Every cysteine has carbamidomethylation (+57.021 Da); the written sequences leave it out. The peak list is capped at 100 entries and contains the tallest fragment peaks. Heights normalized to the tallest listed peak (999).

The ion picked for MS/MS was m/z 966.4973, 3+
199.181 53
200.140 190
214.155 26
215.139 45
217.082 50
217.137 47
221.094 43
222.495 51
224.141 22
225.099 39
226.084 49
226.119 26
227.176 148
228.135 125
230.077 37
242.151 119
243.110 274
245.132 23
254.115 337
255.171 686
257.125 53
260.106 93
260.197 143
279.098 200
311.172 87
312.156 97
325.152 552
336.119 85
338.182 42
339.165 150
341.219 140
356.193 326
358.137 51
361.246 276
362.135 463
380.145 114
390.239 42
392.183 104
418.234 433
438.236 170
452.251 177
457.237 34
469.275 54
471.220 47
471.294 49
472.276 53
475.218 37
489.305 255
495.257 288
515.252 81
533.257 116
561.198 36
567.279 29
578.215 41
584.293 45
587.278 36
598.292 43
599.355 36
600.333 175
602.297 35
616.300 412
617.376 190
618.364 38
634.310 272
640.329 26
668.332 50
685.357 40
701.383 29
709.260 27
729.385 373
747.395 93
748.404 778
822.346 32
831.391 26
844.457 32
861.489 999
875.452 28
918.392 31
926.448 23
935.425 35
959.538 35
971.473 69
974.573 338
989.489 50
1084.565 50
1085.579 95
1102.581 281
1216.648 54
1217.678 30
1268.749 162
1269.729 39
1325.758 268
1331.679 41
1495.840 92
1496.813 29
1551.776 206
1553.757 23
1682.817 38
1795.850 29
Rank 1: (+27.99)-LLYDTLQNILMGYDNQIIMQQTLK, probability 0.90
Formula: C129H209N31O40S2 | Mass error: -0.5 ppm | Share of listed intensity explained: 70% | Protein: Biotin carboxylase (SMACR_09567, A0A8S8ZG96) | Location: 796-819 | Taxon: Sordaria macrospora | Order not fixed by the main ion series: L1-L2, G12-N15, M19-Q20, L23-K24
Peak assignments: 200.14 = int NI-CO | 214.16 = int LQ-CO | 215.14 = int TL | 217.08 = int DT | 217.14 = int LM-CO | 221.09 = int GY | 227.18 = a2 | 228.14 = int NI | 230.08 = int DN | 242.15 = int LQ | 243.11 = int QN | 245.13 = int LM | 255.17 = b2 | 257.13 = int QQ | 260.11 = int MQ | 260.20 = y2 | 279.10 = int YD | 336.12 = int GYD | 341.22 = int NIL | 356.19 = int LQN | 358.14 = int DNQ | 361.25 = y3 | 362.14 = int YDT-H2O | 380.15 = int YDT | 390.24 = a3 | 392.18 = int LYD | 418.23 = b3 | 469.28 = int LQNI | 471.22 = int DNQI | 471.29 = y4-H2O | 472.28 = y4-NH3 | 489.31 = y4 | 515.25 = b4-H2O | 533.26 = b4 | 599.36 = y5-H2O | 600.33 = y5-NH3 | 616.30 = b5-H2O | 634.31 = b5 | 729.39 = b6-H2O | 747.40 = b6 | 748.40 = y6 | 844.46 = y7-NH3 | 861.49 = y7 | 875.45 = b7 | 974.57 = y8 | 989.49 = b8 | 1084.57 = b9-H2O | 1102.58 = b9 | 1551.78 = y13 | 1682.82 = y14 | 1795.85 = b15

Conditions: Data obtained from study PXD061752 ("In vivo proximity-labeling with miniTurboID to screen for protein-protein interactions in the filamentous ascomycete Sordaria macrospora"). Source organism: Sordaria macrospora. The protease here was trypsin. These spectra were measured on Q Exactive HF. These are deconvoluted peaks, so an ion of higher charge, the precursor included, can appear at its 1+ m/z.